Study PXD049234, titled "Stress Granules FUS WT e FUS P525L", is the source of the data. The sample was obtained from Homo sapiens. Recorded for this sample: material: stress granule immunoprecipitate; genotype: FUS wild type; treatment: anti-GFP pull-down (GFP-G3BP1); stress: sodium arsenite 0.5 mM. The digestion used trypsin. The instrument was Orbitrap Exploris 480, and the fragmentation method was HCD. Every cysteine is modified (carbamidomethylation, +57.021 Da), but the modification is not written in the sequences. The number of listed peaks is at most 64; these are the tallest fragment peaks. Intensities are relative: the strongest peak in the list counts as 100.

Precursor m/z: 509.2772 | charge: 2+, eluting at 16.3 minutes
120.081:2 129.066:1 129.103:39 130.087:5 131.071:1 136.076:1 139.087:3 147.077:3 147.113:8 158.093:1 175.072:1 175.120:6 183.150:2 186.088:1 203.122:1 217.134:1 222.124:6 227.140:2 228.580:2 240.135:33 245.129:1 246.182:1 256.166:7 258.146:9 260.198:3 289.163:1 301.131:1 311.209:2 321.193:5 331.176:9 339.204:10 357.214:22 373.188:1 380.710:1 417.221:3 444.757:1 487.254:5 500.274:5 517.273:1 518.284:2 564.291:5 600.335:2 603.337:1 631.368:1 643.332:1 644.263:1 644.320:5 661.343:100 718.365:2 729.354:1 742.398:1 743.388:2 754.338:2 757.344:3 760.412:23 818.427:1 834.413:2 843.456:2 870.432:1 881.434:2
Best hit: EKVPFQNR
Reliability: secure
Modifications: none
Monoisotopic mass: 1016.5403 Da
Matched intensity: 65%
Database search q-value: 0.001
Protein's organism: Homo sapiens
Precursor neutral mass: 1016.540 Da
Peak labels:
175.12: y1
289.16: y2
417.22: y3
564.29: y4
661.34: y5
331.18: y5²⁺
760.41: y6
380.71: y6²⁺
444.76: y7²⁺
258.15: b2
357.21: b3
158.09: y1-NH3
644.32: y5-NH3
743.39: y6-NH3
240.14: b2-H2O
339.20: b3-H2O
500.27: parent-H2O²⁺
217.13: int(PF-CO)
245.13: int(PF)
373.19: int(PFQ)
120.08: imm. F